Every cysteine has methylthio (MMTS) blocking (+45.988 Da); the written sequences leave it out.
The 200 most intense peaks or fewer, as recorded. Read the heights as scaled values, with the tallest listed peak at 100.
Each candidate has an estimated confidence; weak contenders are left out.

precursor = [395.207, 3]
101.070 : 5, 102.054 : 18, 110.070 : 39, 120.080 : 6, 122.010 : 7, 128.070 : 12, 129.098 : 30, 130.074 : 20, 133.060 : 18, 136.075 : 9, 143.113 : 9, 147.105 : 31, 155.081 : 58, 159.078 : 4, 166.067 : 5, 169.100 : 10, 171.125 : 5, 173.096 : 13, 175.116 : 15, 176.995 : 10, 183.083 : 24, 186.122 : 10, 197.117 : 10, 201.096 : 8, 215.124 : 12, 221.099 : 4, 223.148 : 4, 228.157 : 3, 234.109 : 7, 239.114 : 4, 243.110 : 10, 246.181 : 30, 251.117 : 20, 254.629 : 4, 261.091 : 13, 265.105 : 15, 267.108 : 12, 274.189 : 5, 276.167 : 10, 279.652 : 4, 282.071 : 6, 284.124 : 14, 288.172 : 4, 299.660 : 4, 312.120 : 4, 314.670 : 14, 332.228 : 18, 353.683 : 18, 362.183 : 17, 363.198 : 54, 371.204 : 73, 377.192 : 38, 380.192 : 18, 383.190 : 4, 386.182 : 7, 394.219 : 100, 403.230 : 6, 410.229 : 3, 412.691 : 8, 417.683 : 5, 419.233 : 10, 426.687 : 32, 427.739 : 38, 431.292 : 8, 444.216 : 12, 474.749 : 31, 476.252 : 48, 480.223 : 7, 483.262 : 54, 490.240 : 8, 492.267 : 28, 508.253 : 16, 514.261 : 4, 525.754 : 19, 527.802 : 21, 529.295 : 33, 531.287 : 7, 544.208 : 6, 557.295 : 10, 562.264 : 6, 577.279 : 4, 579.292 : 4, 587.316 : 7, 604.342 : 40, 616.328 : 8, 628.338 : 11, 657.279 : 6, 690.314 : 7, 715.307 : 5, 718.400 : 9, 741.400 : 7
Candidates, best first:
1. EAELHQLSTR, probability 99%
Mods: none
Calculated mass: 1182.5993 Da
Explained intensity: 32%
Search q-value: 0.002
Source protein: Myosin-3 (HPBE_LOCUS11362, A0A183FTG3)
Residues: 1104-1113
Protein's organism: Heligmosomoides polygyrus
Stretches of unproven order: E1-A2, E3-L4, Q6-L7
What each peak is: 371.20: y6++, 363.20: y3, 483.26: y8-H2O++, 604.34: y5, 110.07: imm. H, 492.27: y8++, 130.07: y2-NH3++, 380.19: ELH internal, 102.05: a1, 362.18: ELH-H2O internal, 508.25: ELHQ internal, 175.12: y1, 173.10: y3-H2O++, 419.23: y7-NH3++, 276.17: y2, 690.31: b6-H2O, 587.32: y5-NH3, 741.40: y6, 562.26: b5-H2O, 101.07: imm. Q, 312.12: b3-H2O

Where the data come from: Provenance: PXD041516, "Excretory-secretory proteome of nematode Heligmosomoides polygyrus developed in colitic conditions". The sample derives from Heligmosomoides polygyrus bakeri. Experimental condition: material: excretory-secretory products; time: L4 stage (6 days post infection). Protein digestion was performed with trypsin. Recorded on LTQ Orbitrap Elite.